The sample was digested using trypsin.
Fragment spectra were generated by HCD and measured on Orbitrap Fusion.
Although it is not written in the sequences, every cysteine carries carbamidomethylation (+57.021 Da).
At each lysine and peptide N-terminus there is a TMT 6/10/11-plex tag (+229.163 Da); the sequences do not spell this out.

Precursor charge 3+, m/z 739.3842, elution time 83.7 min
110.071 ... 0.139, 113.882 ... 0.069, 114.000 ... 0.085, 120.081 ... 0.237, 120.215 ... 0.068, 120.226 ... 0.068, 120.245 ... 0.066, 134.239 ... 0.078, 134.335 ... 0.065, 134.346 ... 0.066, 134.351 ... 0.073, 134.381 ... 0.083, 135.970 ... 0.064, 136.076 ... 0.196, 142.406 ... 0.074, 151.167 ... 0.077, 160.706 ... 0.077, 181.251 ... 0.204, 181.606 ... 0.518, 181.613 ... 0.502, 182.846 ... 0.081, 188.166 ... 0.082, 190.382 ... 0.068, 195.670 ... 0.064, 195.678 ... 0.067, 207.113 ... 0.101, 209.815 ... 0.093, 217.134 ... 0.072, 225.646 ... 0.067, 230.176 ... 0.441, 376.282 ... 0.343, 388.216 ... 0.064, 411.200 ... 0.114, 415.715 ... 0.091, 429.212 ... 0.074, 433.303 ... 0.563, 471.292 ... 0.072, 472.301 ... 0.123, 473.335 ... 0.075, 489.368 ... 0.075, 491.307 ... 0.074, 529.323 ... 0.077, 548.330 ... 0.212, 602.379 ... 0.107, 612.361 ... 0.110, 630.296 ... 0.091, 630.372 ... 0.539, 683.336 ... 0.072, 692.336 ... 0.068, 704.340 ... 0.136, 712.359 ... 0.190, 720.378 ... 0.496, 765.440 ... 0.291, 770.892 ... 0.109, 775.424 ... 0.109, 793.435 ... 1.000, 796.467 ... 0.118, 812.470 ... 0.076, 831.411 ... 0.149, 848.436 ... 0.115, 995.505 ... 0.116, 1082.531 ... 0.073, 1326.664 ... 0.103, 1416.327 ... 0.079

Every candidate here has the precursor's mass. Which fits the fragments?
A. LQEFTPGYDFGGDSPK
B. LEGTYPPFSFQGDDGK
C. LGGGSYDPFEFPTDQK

B, sequence LEGTYPPFSFQGDDGK. b and y ions matched: 2 for A, 13 for B and 1 for C.

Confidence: confident
Peaks accounted for:
mz,ion
376.28,y1 +K
433.30,y2 +G
548.33,y3 +D
720.38,y5 +GD
848.44,y6 +Q
995.51,y7 +F
1082.53,y8 +S
1326.66,y10 +PF
712.36,y11(2+) +P
472.30,b2 +LE
529.32,b3 +G
630.37,b4 +T
793.44,b5 +Y
831.41,y6-NH3
415.72,y6-H2O(2+)
612.36,b4-H2O
775.42,b5-H2O
602.38,a4
765.44,a5
120.08,imm(F)
136.08,imm(Y)